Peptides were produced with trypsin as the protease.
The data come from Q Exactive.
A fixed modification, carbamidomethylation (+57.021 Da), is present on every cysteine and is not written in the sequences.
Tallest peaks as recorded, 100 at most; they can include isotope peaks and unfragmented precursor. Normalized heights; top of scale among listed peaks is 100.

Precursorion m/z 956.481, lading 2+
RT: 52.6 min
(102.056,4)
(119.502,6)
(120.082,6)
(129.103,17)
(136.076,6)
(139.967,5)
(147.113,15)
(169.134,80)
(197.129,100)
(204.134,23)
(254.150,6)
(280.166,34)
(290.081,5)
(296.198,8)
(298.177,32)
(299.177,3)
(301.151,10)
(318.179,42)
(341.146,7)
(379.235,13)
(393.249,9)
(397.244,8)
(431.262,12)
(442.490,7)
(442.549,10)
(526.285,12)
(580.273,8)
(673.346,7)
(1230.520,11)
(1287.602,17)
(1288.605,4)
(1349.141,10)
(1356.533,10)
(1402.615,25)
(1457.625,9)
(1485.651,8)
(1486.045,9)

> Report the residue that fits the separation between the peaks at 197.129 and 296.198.
The spacing comes out at 99.069. That corresponds to valine (V), residue mass 99.068.

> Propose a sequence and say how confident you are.
- VPVTLDGPNEAECVINGK 99%

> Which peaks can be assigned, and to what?
147.113 y1 | 204.134 y2 | 318.179 y3 | 431.262 y4 | 1287.602 y12 | 1402.615 y13 | 197.129 b2 | 296.198 b3 | 397.244 b4 | 129.103 y1-H2O | 301.151 y3-NH3 | 379.235 b4-H2O | 169.134 a2 | 280.166 internal PVT-H2O | 290.081 internal EC | 298.177 internal PVT | 341.146 internal PNE | 526.285 internal PVTLD | 102.056 immonium E | 299.177 internal PVT isotope | 1288.605 y12 isotope

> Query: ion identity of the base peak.
m/z 197.129 is b2: the first 2 residues (VP), charge 1+.